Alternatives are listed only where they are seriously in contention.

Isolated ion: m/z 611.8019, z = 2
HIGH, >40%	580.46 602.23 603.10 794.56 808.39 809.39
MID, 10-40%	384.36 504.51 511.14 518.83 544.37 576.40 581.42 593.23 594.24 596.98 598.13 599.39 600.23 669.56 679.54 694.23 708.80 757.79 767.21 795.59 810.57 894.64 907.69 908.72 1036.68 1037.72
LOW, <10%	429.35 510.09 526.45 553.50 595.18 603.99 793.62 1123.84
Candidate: VSELDVSQW[Dioxidation]K (85%)
PTMs: dioxidation on W9
Formula: C53H83N13O20
Calculated mass: 1221.5877 Da
Error: +1.2 ppm
Intensity explained: 29%
Labelled peaks:
m/z 580.46: y4
m/z 794.56: y6
m/z 907.69: y7
m/z 1036.68: y8
m/z 679.54: y5
m/z 795.59: y6 M+1
m/z 581.42: y4 M+1
m/z 544.37: b5
m/z 1037.72: y8 M+1
m/z 518.83: y8++
m/z 908.72: y7 M+1
m/z 526.45: b5-H2O
m/z 429.35: b4
m/z 1123.84: y9

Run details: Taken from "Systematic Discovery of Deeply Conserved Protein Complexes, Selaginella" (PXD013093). The analysed material came from Selaginella moellendorffii. Experimental condition: run type: fraction series; material: green tissue; extract: native protein extract, size exclusion chromatography; fraction: SEC fraction 20. Proteins were digested with trypsin. The experiment used Orbitrap Fusion Lumos as its mass spectrometer. Fragments were measured at unit resolution, so match them within 0.5 m/z.